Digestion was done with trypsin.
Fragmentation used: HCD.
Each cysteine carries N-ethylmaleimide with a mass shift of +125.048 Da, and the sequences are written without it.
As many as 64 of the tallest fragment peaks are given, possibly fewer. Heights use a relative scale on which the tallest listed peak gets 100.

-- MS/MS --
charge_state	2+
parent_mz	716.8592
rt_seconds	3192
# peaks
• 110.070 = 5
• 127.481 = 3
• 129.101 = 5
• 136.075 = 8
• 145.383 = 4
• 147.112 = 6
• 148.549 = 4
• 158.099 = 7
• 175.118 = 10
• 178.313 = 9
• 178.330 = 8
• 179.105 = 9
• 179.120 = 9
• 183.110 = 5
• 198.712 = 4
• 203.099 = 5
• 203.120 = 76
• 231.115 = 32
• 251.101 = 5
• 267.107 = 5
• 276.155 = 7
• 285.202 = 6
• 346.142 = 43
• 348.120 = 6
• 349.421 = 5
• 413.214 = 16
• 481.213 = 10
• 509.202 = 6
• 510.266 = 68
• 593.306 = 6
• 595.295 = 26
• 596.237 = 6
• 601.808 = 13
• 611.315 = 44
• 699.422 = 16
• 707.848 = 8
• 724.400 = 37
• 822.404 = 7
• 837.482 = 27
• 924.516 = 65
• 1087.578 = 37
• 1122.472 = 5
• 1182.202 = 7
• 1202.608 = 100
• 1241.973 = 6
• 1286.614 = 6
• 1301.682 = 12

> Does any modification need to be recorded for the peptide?
Nope.

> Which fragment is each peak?
147.112 = y1 +K; 276.155 = y2 +E; 413.214 = y3 +H; 510.266 = y4 +P; 611.315 = y5 +T; 724.400 = y6 +L; 837.482 = y7 +L; 924.516 = y8 +S; 1087.578 = y9 +Y; 1202.608 = y10 +D; 601.808 = y10++; 1301.682 = y11 +V; 231.115 = b2 +MV; 346.142 = b3 +D; 509.202 = b4 +Y; 596.237 = b5 +S; 822.404 = b7 +LL; 1286.614 = b11; 129.101 = y1-H2O; 593.306 = y5-H2O; 203.120 = a2; 481.213 = a4; 707.848 = p-H2O++; 251.101 = internal YS; 267.107 = internal HE; 110.070 = Imm-H; 136.075 = Imm-Y

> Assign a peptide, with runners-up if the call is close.
MVDYSLLTPHEK [almost certain]